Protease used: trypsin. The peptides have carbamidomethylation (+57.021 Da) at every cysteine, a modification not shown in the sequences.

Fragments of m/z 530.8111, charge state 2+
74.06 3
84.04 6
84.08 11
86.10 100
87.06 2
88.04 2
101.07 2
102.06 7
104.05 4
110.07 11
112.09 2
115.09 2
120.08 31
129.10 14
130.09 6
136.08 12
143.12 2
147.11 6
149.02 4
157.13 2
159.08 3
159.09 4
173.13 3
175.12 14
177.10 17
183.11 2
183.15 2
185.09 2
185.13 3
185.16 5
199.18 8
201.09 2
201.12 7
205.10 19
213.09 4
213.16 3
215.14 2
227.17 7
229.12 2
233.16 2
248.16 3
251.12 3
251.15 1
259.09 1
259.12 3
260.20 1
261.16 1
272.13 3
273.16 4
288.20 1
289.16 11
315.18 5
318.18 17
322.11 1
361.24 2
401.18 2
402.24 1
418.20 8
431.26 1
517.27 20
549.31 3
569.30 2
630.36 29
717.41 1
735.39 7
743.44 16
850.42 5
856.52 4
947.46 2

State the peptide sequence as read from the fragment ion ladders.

Precursor m/z 530.8111, charge 2+, neutral mass 1059.608 Da.

y ions read from the C-terminal end; the starting point is water plus a proton (19.018):
y1 175.12: +156.10 = R
y? 289.16: +114.04 = perhaps N, or G + G
y? 418.20: +129.04 = E
y? 517.27: +99.07 = V
y? 630.36: +113.09 = L/I
y? 743.44: +113.08 = L/I
y? 856.52: +113.08 = L/I
Between the last y ion and the whole peptide (MH+): 204.09 = tentatively F + G, order unknown

b ions read from the N-terminal end; the starting point is a proton (1.007):
b2 205.10: +204.09 = tentatively F + G, order unknown
b3 318.18: +113.08 = L/I
b4 431.26: +113.08 = L/I

That gives <gap 204.09>LLLVE<gap 114.04>R; these steps do not settle the rest. L stands for leucine or isoleucine, which have the same mass.

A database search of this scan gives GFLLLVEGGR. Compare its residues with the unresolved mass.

204.09 Da is GF, whose residues add up to 204.090.
114.04 Da is GG, whose residues add up to 114.043.
Total: 1059.608 Da calculated, 1059.608 Da from the precursor.

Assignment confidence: confident, 99%
Peak identities: imm. L/I (86.10), imm. F (120.08), y6+ (630.36), y5+ (517.27), b2+ (205.10), a2+ (177.10), b3+ (318.18), y7+ (743.44), y1+ (175.12), y3+ (289.16), y4+ (418.20), LL-CO internal (199.18), VE-CO internal (201.12), LL internal (227.17), imm. E (102.06), imm. E-H2O (84.04), LV-CO internal (185.16), y8+ (856.52), LV internal (213.16), y3-NH3+ (272.13), FL-CO internal (233.16), imm. R-NH3 (112.09), VE internal (229.12), y4-NH3+ (401.18), FL internal (261.16), b4+ (431.26)